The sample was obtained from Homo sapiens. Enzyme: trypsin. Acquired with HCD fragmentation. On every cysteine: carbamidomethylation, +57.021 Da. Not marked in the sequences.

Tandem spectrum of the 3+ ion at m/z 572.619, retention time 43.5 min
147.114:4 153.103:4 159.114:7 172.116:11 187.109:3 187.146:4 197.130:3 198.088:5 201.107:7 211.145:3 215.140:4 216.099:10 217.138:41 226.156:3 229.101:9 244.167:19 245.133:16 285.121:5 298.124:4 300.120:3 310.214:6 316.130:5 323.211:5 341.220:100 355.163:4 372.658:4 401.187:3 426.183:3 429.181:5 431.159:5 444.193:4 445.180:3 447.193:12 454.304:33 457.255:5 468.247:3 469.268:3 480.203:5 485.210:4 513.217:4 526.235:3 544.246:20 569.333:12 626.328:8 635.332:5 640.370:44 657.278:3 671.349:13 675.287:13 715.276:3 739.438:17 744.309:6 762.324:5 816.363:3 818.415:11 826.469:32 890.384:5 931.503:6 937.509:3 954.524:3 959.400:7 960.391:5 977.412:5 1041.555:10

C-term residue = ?
K, lysine.

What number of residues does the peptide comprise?
Residue count: 16.

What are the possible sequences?
* MLSDPMSQSVADLPPK (confidence 99%)

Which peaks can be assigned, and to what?
147.114 [y1] | 244.167 [y2] | 341.220 [y3] | 454.304 [y4] | 569.333 [y5] | 640.370 [y6] | 739.438 [y7] | 826.469 [y8] | 954.524 [y9] | 1041.555 [y10] | 635.332 [y12²⁺] | 245.133 [b2] | 447.193 [b4] | 544.246 [b5] | 675.287 [b6] | 762.324 [b7] | 890.384 [b8] | 977.412 [b9] | 226.156 [y2-H2O] | 323.211 [y3-H2O] | 937.509 [y9-NH3] | 626.328 [y12-H2O²⁺] | 429.181 [b4-H2O] | 526.235 [b5-H2O] | 657.278 [b6-H2O] | 744.309 [b7-H2O] | 959.400 [b9-H2O] | 960.391 [b9-NH3] | 217.138 [a2] | 159.114 [internal-SV-CO] | 187.109 [internal-SV] | 198.088 [internal-SQ-H2O] | 201.107 [internal-PM-CO] | 211.145 [internal-LP] | 216.099 [internal-SQ] | 229.101 [internal-PM] | 300.120 [internal-SDP] | 431.159 [internal-SDPM] | 444.193 [internal-PMSQ]

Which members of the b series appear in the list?
b2, b4, b5, b6, b7, b8 and b9.

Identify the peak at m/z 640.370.
m/z 640.370 represents y6, namely the last 6 residues (ADLPPK), charge 1+.